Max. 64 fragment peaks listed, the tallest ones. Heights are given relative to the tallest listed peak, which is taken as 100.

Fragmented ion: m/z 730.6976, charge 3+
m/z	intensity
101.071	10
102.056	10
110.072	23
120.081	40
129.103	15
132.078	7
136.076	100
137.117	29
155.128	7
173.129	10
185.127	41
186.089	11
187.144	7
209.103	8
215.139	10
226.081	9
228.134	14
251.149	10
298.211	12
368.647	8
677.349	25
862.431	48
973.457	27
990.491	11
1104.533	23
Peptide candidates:
1. LHDETLTYLNQGQSYEIR(+10.01) (good)
Molecular formula: C89[13C]6H146N22[15N]4O33; Monoisotopic mass: 2189.0628 Da; Precursor error: +3.7 ppm; Explained intensity: 74%; Precursor neutral mass: 2189.071 Da
Explained peaks:
immonium Q	101.071
immonium E	102.056
immonium H	110.072
immonium Y	136.076
y1	185.127
QG internal	186.089
TL-CO internal	187.144
TL internal	215.139
LN internal	228.134
b2	251.149
y2	298.211
y5	677.349
y7	862.431
b8	973.457
y8	990.491
y9	1104.533

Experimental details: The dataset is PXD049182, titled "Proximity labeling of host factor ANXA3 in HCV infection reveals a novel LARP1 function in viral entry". The sample: organism: Homo sapiens; hepatitis C virus; strain: Huh7.5; material: cell lysate streptavidin pull-down; extract: biotinylated proteins, streptavidin enrichment, in-gel trypsin digest. Enzyme used for proteolysis: trypsin. These are HCD spectra acquired on Q Exactive.